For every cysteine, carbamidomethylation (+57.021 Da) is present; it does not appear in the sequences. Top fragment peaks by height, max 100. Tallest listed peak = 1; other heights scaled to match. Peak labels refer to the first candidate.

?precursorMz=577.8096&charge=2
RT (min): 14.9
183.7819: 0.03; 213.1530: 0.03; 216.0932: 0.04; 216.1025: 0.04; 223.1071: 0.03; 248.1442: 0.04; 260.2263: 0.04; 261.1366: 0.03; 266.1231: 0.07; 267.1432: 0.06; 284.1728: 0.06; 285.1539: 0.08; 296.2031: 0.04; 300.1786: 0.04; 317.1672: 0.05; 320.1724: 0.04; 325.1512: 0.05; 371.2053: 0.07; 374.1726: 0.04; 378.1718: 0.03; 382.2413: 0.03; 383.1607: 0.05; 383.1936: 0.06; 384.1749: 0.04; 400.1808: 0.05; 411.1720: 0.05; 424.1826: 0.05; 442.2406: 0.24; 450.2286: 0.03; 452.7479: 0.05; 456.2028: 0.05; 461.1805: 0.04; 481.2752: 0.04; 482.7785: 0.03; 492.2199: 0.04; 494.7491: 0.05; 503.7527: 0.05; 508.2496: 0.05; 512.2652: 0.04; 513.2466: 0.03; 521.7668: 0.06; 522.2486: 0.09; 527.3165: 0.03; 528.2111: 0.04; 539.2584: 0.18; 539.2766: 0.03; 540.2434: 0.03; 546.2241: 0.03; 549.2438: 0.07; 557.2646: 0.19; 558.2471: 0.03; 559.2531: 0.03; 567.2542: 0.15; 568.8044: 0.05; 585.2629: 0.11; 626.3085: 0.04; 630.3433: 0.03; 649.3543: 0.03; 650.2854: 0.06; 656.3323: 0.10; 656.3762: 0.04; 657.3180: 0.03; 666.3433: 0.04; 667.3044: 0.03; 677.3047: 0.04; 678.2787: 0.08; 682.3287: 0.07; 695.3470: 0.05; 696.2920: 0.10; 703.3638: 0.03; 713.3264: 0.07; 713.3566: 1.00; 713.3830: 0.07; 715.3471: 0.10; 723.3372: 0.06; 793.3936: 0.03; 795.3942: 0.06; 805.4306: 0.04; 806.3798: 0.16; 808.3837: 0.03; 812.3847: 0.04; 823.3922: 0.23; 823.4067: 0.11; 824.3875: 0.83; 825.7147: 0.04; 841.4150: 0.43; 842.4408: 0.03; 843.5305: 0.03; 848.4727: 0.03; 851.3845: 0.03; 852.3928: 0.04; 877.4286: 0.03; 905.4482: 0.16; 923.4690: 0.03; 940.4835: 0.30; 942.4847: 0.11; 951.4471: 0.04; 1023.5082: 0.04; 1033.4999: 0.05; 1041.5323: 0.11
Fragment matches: y2 +HK 284.1728 | y3 +S 371.2053 | y4 +A 442.2406 | y5 +D 557.2646 | y6 +V 656.3323 | y7 +G 713.3566 | y8 +Q 841.4150 | y9 +V 940.4835 | y10 +T 1041.5323 | b7 713.3830 | y2-NH3 267.1432 | y5-H2O 539.2584 | y5-NH3 540.2434 | y7-H2O 695.3470 | y8-H2O 823.4067 | y8-NH3 824.3875 | y10-H2O^2+ 512.2652 | b5-H2O 481.2752 | prec-H2O^2+ 568.8044 | internal VQG 285.1539 | internal QGVD 400.1808
Putative peptide: LTVQGVDASHK, 99%
Modified residues: none; Calculated monoisotopic mass: 1153.6091 Da; Precursor error: -3.9 ppm; Residues whose order the peaks leave open: H10-K11

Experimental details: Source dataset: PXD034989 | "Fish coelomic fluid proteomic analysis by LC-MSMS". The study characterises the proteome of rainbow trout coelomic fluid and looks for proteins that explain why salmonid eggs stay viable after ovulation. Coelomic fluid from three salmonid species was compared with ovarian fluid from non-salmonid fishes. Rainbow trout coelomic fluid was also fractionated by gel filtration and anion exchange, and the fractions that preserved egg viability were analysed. The proteins were cleaved with trypsin. Recorded on timsTOF Pro.